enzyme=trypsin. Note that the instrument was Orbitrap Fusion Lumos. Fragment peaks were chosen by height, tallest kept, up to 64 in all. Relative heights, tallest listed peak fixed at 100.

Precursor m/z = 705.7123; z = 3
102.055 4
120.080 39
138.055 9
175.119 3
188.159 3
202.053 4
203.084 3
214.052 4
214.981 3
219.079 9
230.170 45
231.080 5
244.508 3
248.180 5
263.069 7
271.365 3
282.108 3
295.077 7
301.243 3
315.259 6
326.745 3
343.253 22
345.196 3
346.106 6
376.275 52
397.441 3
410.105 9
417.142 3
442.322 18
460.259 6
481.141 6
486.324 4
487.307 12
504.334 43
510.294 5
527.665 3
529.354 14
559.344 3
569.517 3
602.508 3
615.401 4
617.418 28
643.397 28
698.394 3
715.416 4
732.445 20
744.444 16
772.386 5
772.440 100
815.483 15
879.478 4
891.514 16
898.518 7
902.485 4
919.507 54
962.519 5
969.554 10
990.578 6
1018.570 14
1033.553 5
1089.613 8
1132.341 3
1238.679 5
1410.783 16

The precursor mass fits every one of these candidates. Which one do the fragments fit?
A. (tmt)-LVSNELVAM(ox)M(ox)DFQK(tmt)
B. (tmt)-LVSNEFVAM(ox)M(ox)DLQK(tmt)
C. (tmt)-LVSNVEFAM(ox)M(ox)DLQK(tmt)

B, sequence (tmt)-LVSNEFVAM(ox)M(ox)DLQK(tmt).

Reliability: 0.99
Assigned peaks: immonium E = 102.055; immonium F = 120.080; internal AM(ox) = 219.079; intact tag = 230.170; internal M(ox)D = 263.069; internal M(ox)M(ox) = 295.077; a1 = 315.259; b1 = 343.253; y1 = 376.275; internal M(ox)M(ox)D = 410.105; b2 = 442.322; internal AM(ox)M(ox)D = 481.141; y2-H2O = 486.324; y2-NH3 = 487.307; y2 = 504.334; b3 = 529.354; a4 = 615.401; y3 = 617.418; b4 = 643.397; y4-NH3 = 715.416; y4 = 732.445; a5 = 744.444; b5 = 772.440; y5-CH4SO = 815.483; y5 = 879.478; a6 = 891.514; b6-NH3 = 902.485; b6 = 919.507; y6-CH4SO = 962.519; a7 = 990.578; b7 = 1018.570; y7-CH4SO = 1033.553; b8 = 1089.613